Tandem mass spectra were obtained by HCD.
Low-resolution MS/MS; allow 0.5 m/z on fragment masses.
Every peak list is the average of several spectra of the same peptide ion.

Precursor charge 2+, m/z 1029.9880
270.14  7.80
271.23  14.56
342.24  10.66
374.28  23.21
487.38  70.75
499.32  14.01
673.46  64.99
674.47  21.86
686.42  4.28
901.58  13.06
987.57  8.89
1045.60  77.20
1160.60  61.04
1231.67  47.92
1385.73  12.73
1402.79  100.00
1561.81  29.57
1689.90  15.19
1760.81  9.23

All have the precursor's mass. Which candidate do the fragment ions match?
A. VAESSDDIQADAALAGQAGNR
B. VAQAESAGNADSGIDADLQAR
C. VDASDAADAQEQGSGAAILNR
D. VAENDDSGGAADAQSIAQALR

Best fit: B

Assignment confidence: almost certain, 99%
What each peak is: 374.28 = y3, 487.38 = y4, 673.46 = y6, 901.58 = y8, 1045.60 = y10, 1160.60 = y11, 1231.67 = y12, 1402.79 = y14, 1689.90 = y17, 1760.81 = y18, 499.32 = b5, 1385.73 = y14-NH3, 271.23 = a3, 342.24 = a4, 686.42 = a8, 674.47 = y6 M+1